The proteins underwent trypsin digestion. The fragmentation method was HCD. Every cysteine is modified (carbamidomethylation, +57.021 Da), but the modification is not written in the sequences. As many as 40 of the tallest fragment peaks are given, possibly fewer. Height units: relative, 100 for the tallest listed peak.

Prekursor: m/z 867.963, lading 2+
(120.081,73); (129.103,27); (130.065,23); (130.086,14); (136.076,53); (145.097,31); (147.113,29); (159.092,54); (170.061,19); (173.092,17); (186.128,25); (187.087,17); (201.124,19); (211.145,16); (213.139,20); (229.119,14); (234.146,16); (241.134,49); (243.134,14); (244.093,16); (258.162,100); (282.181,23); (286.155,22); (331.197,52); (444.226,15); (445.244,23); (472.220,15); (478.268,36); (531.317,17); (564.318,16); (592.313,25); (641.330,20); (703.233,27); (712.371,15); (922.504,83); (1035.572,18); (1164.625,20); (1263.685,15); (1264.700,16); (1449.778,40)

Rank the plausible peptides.
1. WVGEVEIPLAYFPSK, 0.99

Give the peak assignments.
a2 258.162; y8 922.504; F immonium 120.081; W immonium 159.092; Y immonium 136.076; y3 331.197; y13 1449.778; y4 478.268; y1 147.113; y1-18 129.103; internal PLAYF 592.313; internal PLA 282.181; internal PLAY 445.244; b2 286.155; y10 1164.625; y5 641.330; internal EV-28 201.124; y9 1035.572; y2 234.146; internal IP 211.145; b4 472.220; a4 444.226; y6 712.371; y11 1263.685; y1-17 130.086; internal EI 243.134; internal EV 229.119

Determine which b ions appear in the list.
b2 and b4.

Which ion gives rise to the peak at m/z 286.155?
m/z 286.155 is b2: the first 2 residues (WV), charge 1+.

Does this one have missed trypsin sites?
None were missed.